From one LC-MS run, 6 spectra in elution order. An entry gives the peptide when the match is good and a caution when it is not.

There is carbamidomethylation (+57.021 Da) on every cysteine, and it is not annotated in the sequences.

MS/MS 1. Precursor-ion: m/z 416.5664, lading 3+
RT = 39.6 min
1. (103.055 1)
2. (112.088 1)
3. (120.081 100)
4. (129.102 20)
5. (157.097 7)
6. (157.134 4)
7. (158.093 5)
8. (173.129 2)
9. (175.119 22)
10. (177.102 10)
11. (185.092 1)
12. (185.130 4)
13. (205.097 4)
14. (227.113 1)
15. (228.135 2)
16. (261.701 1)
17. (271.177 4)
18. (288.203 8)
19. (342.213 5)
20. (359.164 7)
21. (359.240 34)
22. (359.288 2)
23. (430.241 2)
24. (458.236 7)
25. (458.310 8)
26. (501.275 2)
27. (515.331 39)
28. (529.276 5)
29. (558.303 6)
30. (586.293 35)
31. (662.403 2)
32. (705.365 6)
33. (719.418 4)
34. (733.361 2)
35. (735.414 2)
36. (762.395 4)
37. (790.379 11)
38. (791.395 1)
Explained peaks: 175.119 = y1; 288.203 = y2; 359.240 = y3; 458.310 = y4; 515.331 = y5; 662.403 = y6; 719.418 = y7; 359.164 = b3; 458.236 = b4; 529.276 = b5; 586.293 = b6; 733.361 = b7; 790.379 = b8; 158.093 = y1-17; 271.177 = y2-17; 342.213 = y3-17; 227.113 = b2-17; 430.241 = a4; 501.275 = a5; 705.365 = a7; 129.102 = internal-GV-28; 157.097 = internal-GV; 157.134 = internal-AL-28; 177.102 = internal-GF-28; 185.130 = internal-AL; 205.097 = internal-GF; 228.135 = internal-VAG; 112.088 = Imm-R-17; 120.081 = Imm-F
Sequences that fit: {"SRDVAGFGVALR": "confident, 99%"}
Formula: C54H90N18O16
Theoretical neutral mass: 1246.6782 Da
Neutral mass: 1246.677 Da
Order not shown by the fragments: S1-D3

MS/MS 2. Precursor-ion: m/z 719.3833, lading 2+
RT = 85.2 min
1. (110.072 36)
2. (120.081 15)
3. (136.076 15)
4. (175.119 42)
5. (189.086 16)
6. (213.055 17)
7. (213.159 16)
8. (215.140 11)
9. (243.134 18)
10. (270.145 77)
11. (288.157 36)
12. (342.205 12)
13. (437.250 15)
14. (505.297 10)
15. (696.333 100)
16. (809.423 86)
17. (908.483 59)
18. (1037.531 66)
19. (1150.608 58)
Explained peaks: 175.119 = y1; 437.250 = y3; 696.333 = y6; 809.423 = y7; 908.483 = y8; 1037.531 = y9; 1150.608 = y10; 189.086 = b2; 288.157 = b3; 270.145 = b3-18; 213.159 = internal-VL; 215.140 = internal-LE-28; 243.134 = internal-LE; 342.205 = internal-VLE; 136.076 = Imm-Y
Sequences that fit: {"TSVLEVLGSDYVR": "confident, 99%"}
Formula: C63H104N16O22
Theoretical neutral mass: 1436.7511 Da
Neutral mass: 1436.752 Da
Order not shown by the fragments: T1-S2, G8-D10, Y11-V12

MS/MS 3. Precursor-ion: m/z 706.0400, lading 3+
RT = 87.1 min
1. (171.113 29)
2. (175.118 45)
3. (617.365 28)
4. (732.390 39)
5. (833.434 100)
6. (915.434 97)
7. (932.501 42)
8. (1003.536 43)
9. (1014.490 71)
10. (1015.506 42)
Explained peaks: 175.118 = y1; 617.365 = y5; 732.390 = y6; 833.434 = y7; 932.501 = y8; 1003.536 = y9; 915.434 = b8; 1014.490 = b9; 171.113 = internal-VA
Sequences that fit: {"RLEWSDAGVVAVTDELTVR": "fairly confident, 90%"}
Formula: C92H150N26O31
Theoretical neutral mass: 2115.0960 Da
Neutral mass: 2115.098 Da
Order not shown by the fragments: R1-G8, E15-V18

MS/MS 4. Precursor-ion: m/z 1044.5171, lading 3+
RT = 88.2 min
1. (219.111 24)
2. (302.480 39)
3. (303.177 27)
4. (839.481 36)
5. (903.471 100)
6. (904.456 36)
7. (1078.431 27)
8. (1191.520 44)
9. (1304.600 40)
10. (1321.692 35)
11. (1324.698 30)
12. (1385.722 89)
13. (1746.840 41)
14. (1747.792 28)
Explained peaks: 303.177 = y2; 903.471 = y8; 1385.722 = y13; 1078.431 = b9; 1191.520 = b10; 1304.600 = b11
Sequences that fit: {"RCDEEGVTMILLSGANPSGQLPM(+15.99)GSLVQR": "tentative, 60%"}
Neutral mass: 3130.529 Da

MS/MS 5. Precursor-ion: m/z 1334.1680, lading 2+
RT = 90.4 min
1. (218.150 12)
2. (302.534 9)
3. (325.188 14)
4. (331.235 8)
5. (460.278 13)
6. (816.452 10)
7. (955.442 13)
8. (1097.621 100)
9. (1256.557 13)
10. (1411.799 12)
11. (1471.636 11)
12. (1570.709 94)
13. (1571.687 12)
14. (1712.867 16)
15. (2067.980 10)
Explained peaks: 218.150 = y2; 331.235 = y3; 460.278 = y4; 816.452 = y7; 1097.621 = y10; 1411.799 = y14; 1712.867 = y16; 325.188 = b3; 955.442 = b8; 1256.557 = b10; 1471.636 = b13; 1570.709 = b14
Sequences that fit: {"NPIFQSHMWDGSAVPLAENIEIAK": "fairly confident, 90%"}
Formula: C120H183N31O36S
Theoretical neutral mass: 2666.3163 Da
Neutral mass: 2666.321 Da
Order not shown by the fragments: N1-I3, F4-M8, W9-D10, G11-A13, P15-A17, E18-I20, A23-K24

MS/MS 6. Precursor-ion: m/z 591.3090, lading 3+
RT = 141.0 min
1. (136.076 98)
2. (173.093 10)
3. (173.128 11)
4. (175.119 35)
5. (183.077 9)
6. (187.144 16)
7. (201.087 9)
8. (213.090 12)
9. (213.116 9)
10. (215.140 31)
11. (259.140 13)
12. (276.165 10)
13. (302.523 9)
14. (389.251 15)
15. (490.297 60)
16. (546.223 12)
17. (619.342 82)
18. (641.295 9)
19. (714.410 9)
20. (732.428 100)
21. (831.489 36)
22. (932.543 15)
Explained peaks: 175.119 = y1; 276.165 = y2; 389.251 = y3; 490.297 = y4; 619.342 = y5; 732.428 = y6; 831.489 = y7; 932.543 = y8; 201.087 = b2; 259.140 = y2-17; 714.410 = y6-18; 183.077 = b2-18; 546.223 = b5-18; 173.093 = a2; 187.144 = internal-TL-28; 215.140 = internal-TL; 136.076 = Imm-Y
Sequences that fit: {"EAFDTLYTVLETLTR": "confident, 99%"}
Formula: C80H126N18O27
Theoretical neutral mass: 1770.9040 Da
Neutral mass: 1770.905 Da
Order not shown by the fragments: E1-A2, F3-Y7

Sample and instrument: Derived from Microbacterium sp. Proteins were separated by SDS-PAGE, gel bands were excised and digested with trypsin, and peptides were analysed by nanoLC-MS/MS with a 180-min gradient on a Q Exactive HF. The sample: strain: HG3. The enzyme used for digestion was trypsin. Spectra were acquired on Q Exactive HF.